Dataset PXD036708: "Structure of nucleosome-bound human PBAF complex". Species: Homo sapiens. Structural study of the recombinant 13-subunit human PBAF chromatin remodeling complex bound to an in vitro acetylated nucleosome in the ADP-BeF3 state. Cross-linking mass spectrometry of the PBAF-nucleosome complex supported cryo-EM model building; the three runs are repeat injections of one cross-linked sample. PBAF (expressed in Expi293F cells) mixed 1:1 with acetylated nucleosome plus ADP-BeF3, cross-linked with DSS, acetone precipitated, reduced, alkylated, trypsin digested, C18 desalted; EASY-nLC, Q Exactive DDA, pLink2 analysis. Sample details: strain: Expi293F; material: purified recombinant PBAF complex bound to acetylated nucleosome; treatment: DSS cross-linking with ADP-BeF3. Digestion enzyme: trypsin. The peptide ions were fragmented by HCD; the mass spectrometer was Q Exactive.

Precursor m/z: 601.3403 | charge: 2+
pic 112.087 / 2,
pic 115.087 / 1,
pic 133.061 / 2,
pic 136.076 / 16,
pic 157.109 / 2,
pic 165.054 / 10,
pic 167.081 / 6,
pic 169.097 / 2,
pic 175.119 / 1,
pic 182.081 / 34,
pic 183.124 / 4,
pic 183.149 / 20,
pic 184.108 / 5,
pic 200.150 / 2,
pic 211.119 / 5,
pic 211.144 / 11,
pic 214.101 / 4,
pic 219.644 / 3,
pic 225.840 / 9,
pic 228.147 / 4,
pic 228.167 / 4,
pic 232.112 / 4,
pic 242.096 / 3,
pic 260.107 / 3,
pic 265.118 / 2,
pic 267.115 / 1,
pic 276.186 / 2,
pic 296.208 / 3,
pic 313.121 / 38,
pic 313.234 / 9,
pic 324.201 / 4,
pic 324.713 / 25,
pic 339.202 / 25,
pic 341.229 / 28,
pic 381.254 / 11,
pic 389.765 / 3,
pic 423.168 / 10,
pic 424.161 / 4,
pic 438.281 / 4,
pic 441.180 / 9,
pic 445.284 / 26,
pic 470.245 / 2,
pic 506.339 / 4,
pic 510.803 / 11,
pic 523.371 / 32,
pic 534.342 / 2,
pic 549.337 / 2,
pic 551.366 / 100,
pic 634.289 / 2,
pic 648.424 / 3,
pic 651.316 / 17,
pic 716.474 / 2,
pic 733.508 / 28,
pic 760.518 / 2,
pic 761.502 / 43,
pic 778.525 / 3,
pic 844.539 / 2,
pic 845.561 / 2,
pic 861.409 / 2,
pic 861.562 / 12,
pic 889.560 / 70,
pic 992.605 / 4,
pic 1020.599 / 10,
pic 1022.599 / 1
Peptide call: RAIPLPIQMY
Reliability: very strong
PTMs: none; Chemical formula: C56H92N14O13S; Precursor error: -2.4 ppm; Matched intensity: 88%; From protein: AT-rich interactive domain-containing protein 2 (ARID2, Q68CP9); Protein's organism: Homo sapiens; Residues whose order the peaks leave open: R1-A2
Assignments:
pic 112.087 / 2 "imm R-NH3",
pic 115.087 / 1 "none",
pic 133.061 / 2 "none",
pic 136.076 / 16 "imm Y",
pic 157.109 / 2 "none",
pic 165.054 / 10 "none",
pic 167.081 / 6 "none",
pic 169.097 / 2 "none",
pic 175.119 / 1 "none",
pic 182.081 / 34 "y1",
pic 183.124 / 4 "none",
pic 183.149 / 20 "IP-CO internal",
pic 184.108 / 5 "none",
pic 200.150 / 2 "a2",
pic 211.119 / 5 "b2-NH3",
pic 211.144 / 11 "IP internal",
pic 214.101 / 4 "none",
pic 219.644 / 3 "none",
pic 225.840 / 9 "none",
pic 228.147 / 4 "b2",
pic 228.167 / 4 "none",
pic 232.112 / 4 "QM-CO internal",
pic 242.096 / 3 "none",
pic 260.107 / 3 "QM internal",
pic 265.118 / 2 "none",
pic 267.115 / 1 "none",
pic 276.186 / 2 "b5²⁺",
pic 296.208 / 3 "none",
pic 313.121 / 38 "y2",
pic 313.234 / 9 "a3",
pic 324.201 / 4 "b3-NH3",
pic 324.713 / 25 "b6²⁺",
pic 339.202 / 25 "PIQ internal",
pic 341.229 / 28 "b3",
pic 381.254 / 11 "b7²⁺",
pic 389.765 / 3 "none",
pic 423.168 / 10 "y3-H2O",
pic 424.161 / 4 "none",
pic 438.281 / 4 "b4",
pic 441.180 / 9 "y3",
pic 445.284 / 26 "b8²⁺",
pic 470.245 / 2 "PIQM internal",
pic 506.339 / 4 "none",
pic 510.803 / 11 "b9²⁺",
pic 523.371 / 32 "a5",
pic 534.342 / 2 "b5-NH3",
pic 549.337 / 2 "PLPIQ internal",
pic 551.366 / 100 "b5",
pic 634.289 / 2 "y5-NH3",
pic 648.424 / 3 "b6",
pic 651.316 / 17 "y5",
pic 716.474 / 2 "none",
pic 733.508 / 28 "a7",
pic 760.518 / 2 "none",
pic 761.502 / 43 "b7",
pic 778.525 / 3 "none",
pic 844.539 / 2 "none",
pic 845.561 / 2 "none",
pic 861.409 / 2 "none",
pic 861.562 / 12 "a8",
pic 889.560 / 70 "b8",
pic 992.605 / 4 "a9",
pic 1020.599 / 10 "b9",
pic 1022.599 / 1 "none"